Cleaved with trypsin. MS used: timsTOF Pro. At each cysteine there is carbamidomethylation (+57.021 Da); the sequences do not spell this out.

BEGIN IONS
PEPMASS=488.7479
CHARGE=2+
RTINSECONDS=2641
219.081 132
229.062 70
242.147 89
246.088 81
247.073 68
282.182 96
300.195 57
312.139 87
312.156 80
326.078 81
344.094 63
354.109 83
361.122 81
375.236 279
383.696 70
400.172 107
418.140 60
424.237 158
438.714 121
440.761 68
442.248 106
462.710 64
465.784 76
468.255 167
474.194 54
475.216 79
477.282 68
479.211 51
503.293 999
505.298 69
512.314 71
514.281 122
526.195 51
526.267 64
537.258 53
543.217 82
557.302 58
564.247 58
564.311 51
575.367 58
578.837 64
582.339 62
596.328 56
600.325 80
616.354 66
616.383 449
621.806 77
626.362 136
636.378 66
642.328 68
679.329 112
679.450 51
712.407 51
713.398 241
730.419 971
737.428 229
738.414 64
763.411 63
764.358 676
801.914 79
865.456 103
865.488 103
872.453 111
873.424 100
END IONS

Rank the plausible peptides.
DMNLQSLR [confident, 99%]

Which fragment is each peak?
y3 375.236, y4 503.293, y5 616.383, y6 730.419, b2 247.073, b3 361.122, b4 474.194, y6-H2O 712.407, y6-NH3 713.398, b2-H2O 229.062, b3-NH3 344.094, a2 219.081, internal MN 246.088

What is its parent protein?
ATP-binding cassette, subfamily B, MsbA (SAMN05444388_10396, A0A1M5KJ47), residues 436 to 443.

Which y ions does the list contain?
y3, y4, y5 and y6.

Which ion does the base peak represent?
It is y4 at m/z 503.293: the last 4 residues (QSLR), charge 1+.

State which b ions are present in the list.
b2, b3 and b4.